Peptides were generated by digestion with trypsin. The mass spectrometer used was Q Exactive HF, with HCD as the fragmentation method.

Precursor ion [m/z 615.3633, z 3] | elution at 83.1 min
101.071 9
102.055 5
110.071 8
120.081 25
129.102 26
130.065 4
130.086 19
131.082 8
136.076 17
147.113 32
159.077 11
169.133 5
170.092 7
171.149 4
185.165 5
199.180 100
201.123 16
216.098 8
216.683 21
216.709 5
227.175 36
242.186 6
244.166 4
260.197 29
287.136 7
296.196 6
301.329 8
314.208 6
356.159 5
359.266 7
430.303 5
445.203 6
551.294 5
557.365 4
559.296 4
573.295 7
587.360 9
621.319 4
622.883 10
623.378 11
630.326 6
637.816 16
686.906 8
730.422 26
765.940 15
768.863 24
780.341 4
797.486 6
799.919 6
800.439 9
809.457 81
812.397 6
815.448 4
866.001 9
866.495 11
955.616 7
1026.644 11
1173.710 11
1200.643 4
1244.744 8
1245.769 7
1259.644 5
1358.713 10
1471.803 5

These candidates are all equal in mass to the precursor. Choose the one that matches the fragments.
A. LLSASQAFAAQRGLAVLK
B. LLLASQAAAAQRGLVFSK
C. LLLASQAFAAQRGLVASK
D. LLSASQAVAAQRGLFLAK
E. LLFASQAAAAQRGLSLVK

Answer: A (LLSASQAFAAQRGLAVLK). How many b and y ions does each candidate match? 16 for A, 4 for B, 4 for C, 13 for D and 5 for E.

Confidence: almost certain, 99%
Ion assignments:
y1: 147.113
y2: 260.197
y3: 359.266
y4: 430.303
y10: 1026.644
y11: 1173.710
y11++: 587.360
y12: 1244.744
y12++: 622.883
y13++: 686.906
y14++: 730.422
y15++: 765.940
y16++: 809.457
y17++: 866.001
b2: 227.175
b3: 314.208
y1-H2O: 129.102
y1-NH3: 130.086
y2-H2O: 242.186
b3-H2O: 296.196
a2: 199.180
int(SA-CO): 131.082
int(SA): 159.077
int(LS): 201.123
int(SQ): 216.098
int(ASQ): 287.136
imm. Q: 101.071
imm. F: 120.081
y12++ M+1: 623.378
y17++ M+1: 866.495